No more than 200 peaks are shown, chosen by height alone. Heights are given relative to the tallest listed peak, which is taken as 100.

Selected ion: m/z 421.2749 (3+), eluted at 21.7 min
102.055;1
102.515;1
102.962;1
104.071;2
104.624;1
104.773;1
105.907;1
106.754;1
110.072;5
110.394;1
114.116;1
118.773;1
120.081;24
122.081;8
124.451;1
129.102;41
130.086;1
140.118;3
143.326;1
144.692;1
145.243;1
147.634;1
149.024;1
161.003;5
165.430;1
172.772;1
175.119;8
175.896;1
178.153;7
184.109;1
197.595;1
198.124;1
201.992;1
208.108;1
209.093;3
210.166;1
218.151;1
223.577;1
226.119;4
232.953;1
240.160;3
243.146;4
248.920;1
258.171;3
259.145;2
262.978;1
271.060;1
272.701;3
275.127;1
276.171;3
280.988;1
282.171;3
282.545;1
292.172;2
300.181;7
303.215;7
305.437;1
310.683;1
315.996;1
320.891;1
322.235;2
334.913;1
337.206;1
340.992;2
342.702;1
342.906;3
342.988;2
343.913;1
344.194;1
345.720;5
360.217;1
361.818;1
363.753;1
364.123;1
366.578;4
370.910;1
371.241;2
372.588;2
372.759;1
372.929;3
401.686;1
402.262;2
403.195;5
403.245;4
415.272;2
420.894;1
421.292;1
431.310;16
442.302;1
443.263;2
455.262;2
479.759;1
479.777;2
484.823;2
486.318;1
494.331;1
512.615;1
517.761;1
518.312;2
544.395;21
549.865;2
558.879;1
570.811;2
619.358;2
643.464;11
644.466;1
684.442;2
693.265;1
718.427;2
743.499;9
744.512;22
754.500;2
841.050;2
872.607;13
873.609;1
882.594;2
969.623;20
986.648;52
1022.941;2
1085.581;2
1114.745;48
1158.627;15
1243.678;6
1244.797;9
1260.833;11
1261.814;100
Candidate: FKNKTVLKKR
Certainty: 99%
Next best: none
Monoisotopic mass: 1260.8030 Da
Error: -0.1 ppm
Backbone bonds with an ion: 9 of 9
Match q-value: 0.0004
From protein: Large ribosomal subunit protein bL36m (MRPL36, Q9P0J6)
Residues: 66-75
Organism: Homo sapiens
Explained peaks: y1 (175.119), y2 (303.215), y3 (431.310), y4 (544.395), y4++ (272.701), y5 (643.464), y5++ (322.235), y6 (744.512), y6++ (372.759), y7 (872.607), y8 (986.648), y9 (1114.745), b2 (276.171), b4 (518.312), b5 (619.358), b6 (718.427), y6-H2O++ (363.753), y8-NH3 (969.623), y8-H2O++ (484.823), b2-NH3 (259.145), p-H2O+++ (415.272), p (1261.814), internal KN (243.146), internal NKT (344.194), internal KNK (371.241), internal KTVL (442.302), internal NKTV (443.263), immonium F (120.081), y5 isotope (644.466), y7 isotope (873.609)

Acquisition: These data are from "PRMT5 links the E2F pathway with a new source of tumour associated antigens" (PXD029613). The sample was taken from Homo sapiens. Conditions of this sample: strain: HCT116; material: colon cancer cells. Keep in mind that nobody digested this sample with a protease before measuring it. These spectra were measured on Orbitrap Fusion Lumos.